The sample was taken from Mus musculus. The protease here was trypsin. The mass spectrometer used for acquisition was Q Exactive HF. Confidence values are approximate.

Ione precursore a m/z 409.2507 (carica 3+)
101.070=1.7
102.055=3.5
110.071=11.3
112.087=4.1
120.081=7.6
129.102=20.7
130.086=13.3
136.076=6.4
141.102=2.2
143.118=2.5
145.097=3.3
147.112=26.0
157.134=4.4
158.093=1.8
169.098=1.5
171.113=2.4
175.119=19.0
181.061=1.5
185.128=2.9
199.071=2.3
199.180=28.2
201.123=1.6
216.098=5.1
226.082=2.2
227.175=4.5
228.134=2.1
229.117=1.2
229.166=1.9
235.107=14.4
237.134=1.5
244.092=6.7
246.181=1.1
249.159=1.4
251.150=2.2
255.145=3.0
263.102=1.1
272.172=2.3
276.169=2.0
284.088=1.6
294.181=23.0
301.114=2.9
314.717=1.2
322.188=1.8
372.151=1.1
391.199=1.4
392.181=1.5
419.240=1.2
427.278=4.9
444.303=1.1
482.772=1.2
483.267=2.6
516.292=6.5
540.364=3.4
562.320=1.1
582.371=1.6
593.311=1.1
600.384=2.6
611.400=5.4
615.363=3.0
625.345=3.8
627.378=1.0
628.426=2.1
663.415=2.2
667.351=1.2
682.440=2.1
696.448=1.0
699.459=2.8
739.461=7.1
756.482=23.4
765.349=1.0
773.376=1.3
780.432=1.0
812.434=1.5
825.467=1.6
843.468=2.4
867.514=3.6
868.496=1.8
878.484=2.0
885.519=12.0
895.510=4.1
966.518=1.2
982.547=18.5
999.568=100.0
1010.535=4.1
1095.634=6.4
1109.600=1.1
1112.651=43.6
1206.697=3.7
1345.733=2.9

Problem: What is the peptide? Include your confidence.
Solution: {"IINEGAAILRR": 0.99}

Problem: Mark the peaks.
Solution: 102.055 imm(E), 112.087 imm(R-17), 157.134 int AI-28, 158.093 y1-17, 175.119 y1, 185.128 int AI, 199.180 a2, 216.098 int NE-28, 226.082 int NE-18, 227.175 b2, 228.134 int IN, 244.092 int NE, 301.114 int NEG, 314.717 y5(2+), 372.151 int NEGA, 427.278 y3-17, 444.303 y3, 540.364 y4-17, 611.400 y5-17, 628.426 y5, 682.440 y6-17, 699.459 y6, 739.461 y7-17, 756.482 y7, 867.514 y8-18, 868.496 y8-17, 885.519 y8, 982.547 y9-17, 999.568 y9, 1095.634 y10-17, 1112.651 y10